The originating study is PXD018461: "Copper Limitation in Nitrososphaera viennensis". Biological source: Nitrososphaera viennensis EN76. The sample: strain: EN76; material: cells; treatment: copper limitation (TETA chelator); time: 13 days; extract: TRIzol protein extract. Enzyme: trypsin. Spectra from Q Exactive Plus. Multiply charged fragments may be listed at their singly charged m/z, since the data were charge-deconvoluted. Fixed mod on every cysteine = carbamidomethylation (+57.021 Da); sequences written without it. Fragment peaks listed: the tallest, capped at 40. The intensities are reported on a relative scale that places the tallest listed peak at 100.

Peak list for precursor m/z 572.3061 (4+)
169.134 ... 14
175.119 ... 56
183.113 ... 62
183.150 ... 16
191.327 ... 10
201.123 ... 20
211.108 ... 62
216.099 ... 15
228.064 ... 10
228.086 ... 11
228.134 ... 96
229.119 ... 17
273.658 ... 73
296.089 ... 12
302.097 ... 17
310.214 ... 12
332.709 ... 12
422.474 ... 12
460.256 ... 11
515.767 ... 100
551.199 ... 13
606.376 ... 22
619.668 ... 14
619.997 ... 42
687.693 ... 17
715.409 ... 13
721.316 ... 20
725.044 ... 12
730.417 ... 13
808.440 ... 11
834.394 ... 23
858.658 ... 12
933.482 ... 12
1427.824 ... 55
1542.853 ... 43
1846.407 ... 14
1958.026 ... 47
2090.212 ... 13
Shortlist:
1. LNTTGAASIRPGEMLIDSAGRR 0.90
Mass error: +1.9 ppm
Matched intensity: 36%
Bond coverage: 6 of 21
From protein: Cyclic nucleotide-binding domain-containing protein (NVIE_006960, A0A060HE32)
Residues: 34-55
Taxon: Nitrososphaera viennensis
Order not fixed by the main ion series: G5-D17, S18-R21
Fragment assignments: {"175.119": "y1", "273.658": "y5++", "619.668": "y18+++", "1958.026": "y19", "725.044": "y21+++", "228.134": "b2", "211.108": "b2-NH3", "216.099": "internal SAG"}